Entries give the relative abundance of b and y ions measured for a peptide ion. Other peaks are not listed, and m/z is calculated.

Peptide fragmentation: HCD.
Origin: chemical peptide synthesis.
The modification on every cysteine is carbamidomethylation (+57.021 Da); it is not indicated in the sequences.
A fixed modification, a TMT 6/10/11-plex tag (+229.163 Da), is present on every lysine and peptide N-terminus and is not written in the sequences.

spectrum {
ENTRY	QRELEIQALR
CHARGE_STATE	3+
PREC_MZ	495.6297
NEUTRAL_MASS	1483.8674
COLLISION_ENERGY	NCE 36
175.119 -- 70 "y1"; 257.669 -- 15 "b2^2+"; 288.203 -- 7 "y2"; 300.695 -- 2 "y5^2+"; 322.190 -- 14 "b3^2+"; 358.229 -- 9 "b1"; 359.240 -- 20 "y3"; 378.732 -- 5 "b4^2+"
443.253 -- 47 "b5^2+"; 487.299 -- 41 "y4"; 499.795 -- 29 "b6^2+"; 563.825 -- 100 "b7^2+"; 564.330 -- 54 "y9^2+"; 599.343 -- 62 "b8^2+"; 600.383 -- 42 "y5"; 655.885 -- 19 "b9^2+"
729.425 -- 24 "y6"; 756.457 -- 1 "b4"; 842.509 -- 16 "y7"; 885.499 -- 9 "b5"; 971.552 -- 14 "y8"; 998.583 -- 6 "b6"; 1126.642 -- 5 "b7"; 1127.653 -- 3 "y9"
1197.679 -- 4 "b8"
}

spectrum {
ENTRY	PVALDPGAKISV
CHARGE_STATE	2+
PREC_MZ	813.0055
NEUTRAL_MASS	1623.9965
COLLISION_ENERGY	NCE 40
205.118 -- 1 "y2"; 327.223 -- 6 "b1"; 426.291 -- 61 "b2"; 497.328 -- 62 "b3"; 610.413 -- 22 "b4"; 654.408 -- 19 "b9^2+"; 675.460 -- 11 "y4"; 710.950 -- 5 "b10^2+"
725.440 -- 100 "b5"; 746.497 -- 6 "y5"; 754.466 -- 2 "b11^2+"; 803.519 -- 5 "y6"; 879.514 -- 3 "b7"; 900.572 -- 83 "y7"; 950.551 -- 4 "b8"; 1015.599 -- 6 "y8"
1128.683 -- 2 "y9"; 1199.720 -- 4 "y10"
}

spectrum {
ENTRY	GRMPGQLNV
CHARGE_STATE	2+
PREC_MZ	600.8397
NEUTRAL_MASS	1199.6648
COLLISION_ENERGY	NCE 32
118.086 -- 2 "y1"; 232.129 -- 22 "y2"; 287.192 -- 2 "b1"; 345.213 -- 5 "y3"; 364.707 -- 13 "b5^2+"; 428.737 -- 29 "b6^2+"; 443.293 -- 11 "b2"; 485.279 -- 33 "b7^2+"
542.300 -- 100 "b8^2+"; 574.333 -- 11 "b3"; 627.346 -- 18 "y6"; 728.407 -- 4 "b5"; 758.387 -- 3 "y7"; 856.466 -- 11 "b6"; 914.488 -- 1 "y8"; 969.550 -- 8 "b7"
1083.593 -- 2 "b8"
}

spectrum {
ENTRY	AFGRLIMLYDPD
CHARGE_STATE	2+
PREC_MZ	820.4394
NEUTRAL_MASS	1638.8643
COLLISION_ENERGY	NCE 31
231.098 -- 11 "y2"; 301.207 -- 2 "b1"; 346.124 -- 3 "y3"; 509.807 -- 2 "b7^2+"; 566.349 -- 4 "b8^2+"; 647.881 -- 5 "b9^2+"; 705.394 -- 100 "b10^2+"; 753.921 -- 2 "b11^2+"
1131.691 -- 1 "b8"; 1294.754 -- 1 "b9"; 1409.781 -- 3 "b10"
}

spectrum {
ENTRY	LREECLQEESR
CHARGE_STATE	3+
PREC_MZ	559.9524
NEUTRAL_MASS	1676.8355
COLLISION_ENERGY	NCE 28
175.119 -- 38 "y1"; 262.151 -- 72 "y2"; 314.703 -- 5 "b3^2+"; 379.224 -- 25 "b4^2+"; 391.194 -- 24 "y3"; 459.239 -- 8 "b5^2+"; 515.781 -- 14 "b6^2+"; 520.236 -- 20 "y4"
579.811 -- 21 "b7^2+"; 644.332 -- 50 "b8^2+"; 648.295 -- 17 "y5"; 708.853 -- 100 "b9^2+"; 752.369 -- 22 "b10^2+"; 761.379 -- 41 "y6"; 921.409 -- 5 "y7"
}